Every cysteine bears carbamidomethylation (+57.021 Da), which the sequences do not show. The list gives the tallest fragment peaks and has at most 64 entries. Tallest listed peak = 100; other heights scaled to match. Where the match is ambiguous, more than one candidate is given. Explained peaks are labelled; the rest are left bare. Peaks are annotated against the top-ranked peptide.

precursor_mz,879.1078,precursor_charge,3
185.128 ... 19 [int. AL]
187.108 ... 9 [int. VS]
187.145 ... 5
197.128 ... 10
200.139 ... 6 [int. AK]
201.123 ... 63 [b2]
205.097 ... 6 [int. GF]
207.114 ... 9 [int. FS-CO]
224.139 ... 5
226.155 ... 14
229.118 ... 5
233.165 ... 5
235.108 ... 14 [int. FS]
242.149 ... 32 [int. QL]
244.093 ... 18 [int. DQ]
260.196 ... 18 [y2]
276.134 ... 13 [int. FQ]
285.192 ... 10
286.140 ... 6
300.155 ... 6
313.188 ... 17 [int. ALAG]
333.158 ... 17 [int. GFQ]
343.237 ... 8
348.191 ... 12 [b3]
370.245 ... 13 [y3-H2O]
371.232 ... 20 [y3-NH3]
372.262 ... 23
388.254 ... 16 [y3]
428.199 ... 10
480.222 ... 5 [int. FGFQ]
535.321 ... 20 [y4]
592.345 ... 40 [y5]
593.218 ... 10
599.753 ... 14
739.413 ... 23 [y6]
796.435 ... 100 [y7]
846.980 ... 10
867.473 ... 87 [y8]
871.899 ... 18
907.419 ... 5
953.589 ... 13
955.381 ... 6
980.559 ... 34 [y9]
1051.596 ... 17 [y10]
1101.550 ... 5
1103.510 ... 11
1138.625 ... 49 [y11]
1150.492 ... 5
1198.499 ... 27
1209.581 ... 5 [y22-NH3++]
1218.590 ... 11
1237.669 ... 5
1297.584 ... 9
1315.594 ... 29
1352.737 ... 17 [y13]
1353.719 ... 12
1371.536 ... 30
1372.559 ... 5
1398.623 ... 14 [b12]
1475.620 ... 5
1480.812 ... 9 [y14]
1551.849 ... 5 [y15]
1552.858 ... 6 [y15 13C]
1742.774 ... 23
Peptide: SIFSDQDQYAKDVSALAGFGFQLK
Match confidence: 99%
Other contenders: nothing close
Formula: C120H179N29O38 | Monoisotopic mass: 2634.2966 Da | Mass error: +1.9 ppm | Intensity explained: 67% | Cleavages seen: 16 of 23 | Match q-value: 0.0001 | Source protein: Uncharacterized protein (DPMN_187041, A0A9D4I8P9) | Protein positions: 748-771 | Taxon: Dreissena polymorpha

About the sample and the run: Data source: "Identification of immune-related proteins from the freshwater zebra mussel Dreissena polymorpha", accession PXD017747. Sample source (organism): Dreissena polymorpha. Enzymatic digestion was performed using trypsin. Acquired on Q Exactive HF.